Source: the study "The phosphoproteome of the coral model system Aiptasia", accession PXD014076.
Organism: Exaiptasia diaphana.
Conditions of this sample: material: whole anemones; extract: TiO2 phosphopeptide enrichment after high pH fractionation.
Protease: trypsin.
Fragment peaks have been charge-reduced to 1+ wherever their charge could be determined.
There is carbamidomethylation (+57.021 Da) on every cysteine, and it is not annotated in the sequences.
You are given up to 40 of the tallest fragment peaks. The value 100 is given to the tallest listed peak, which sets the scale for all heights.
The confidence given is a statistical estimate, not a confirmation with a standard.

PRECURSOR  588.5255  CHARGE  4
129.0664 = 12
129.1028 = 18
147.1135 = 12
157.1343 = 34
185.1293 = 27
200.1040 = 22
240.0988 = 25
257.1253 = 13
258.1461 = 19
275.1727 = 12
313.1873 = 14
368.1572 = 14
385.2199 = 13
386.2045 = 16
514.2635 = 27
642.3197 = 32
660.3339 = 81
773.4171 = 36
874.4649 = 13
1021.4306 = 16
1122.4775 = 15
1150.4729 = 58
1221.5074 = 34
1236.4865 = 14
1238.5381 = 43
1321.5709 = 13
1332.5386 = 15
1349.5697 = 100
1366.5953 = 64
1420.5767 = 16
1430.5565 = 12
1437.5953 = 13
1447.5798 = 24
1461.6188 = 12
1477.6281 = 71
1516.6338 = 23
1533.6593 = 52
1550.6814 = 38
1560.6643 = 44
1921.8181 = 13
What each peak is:
y(1) +K: 147.1135
y(2) +Q: 275.1727
y(5) +EQQ: 660.3339
y(6) +I: 773.4171
y(7) +T: 874.4649
b(2) +IA: 185.1293
b(3) +Q: 313.1873
b(9): 1021.4306
b(10) +E: 1150.4729
b(11) +A: 1221.5074
b(12) +Q: 1349.5697
b(13) +Q: 1477.6281
y(1)-H2O: 129.1028
y(2)-NH3: 258.1461
y(3)-H2O: 385.2199
y(3)-NH3: 386.2045
y(4)-NH3: 514.2635
y(5)-H2O: 642.3197
y(16)-H2O: 1921.8181
b(12)-NH3: 1332.5386
b(14)-H2O: 1560.6643
a(2): 157.1343
a(10): 1122.4775
a(12): 1321.5709
int. AQ: 200.1040
int. QQ: 257.1253
Ranking:
- IAQVEAQNEEAQQTIEQQQK plus a calcium ion in place of two protons (+37.947 Da), site not determined [0.90]
From protein: Uncharacterized protein (A0A913WWE5)
Residues: 2174-2193